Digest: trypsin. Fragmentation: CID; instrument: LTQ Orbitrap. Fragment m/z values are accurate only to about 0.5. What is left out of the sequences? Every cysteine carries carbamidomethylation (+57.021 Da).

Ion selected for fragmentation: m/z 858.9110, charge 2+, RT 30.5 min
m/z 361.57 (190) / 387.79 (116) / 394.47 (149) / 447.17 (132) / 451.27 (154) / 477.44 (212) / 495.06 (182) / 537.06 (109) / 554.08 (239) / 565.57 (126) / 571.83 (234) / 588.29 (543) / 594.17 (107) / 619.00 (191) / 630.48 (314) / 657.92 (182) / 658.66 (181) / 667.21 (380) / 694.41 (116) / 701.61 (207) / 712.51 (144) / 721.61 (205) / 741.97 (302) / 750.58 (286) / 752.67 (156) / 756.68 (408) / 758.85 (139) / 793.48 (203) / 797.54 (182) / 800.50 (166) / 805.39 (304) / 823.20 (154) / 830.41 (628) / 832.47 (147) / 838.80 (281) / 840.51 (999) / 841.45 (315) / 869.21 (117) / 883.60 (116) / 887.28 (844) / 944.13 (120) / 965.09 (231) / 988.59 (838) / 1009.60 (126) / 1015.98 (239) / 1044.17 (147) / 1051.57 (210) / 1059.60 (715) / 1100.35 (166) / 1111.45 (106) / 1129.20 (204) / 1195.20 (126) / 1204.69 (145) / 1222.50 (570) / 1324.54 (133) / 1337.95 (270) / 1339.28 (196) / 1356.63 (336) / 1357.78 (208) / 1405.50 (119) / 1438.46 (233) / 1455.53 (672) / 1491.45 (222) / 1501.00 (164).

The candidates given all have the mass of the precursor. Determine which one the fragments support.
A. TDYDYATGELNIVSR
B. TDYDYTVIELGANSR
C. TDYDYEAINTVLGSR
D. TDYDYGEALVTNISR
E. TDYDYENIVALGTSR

A - TDYDYATGELNIVSR.

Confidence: very strong
Peak labels:
887.28 → b8 or y8
988.59 → y9
1059.60 → y10
1455.53 → b13
830.41 → y7
1222.50 → y11
588.29 → y5
1356.63 → b12
1357.78 → b12 isotope
701.61 → y6
495.06 → b4
869.21 → b8-H2O
1111.45 → b10-H2O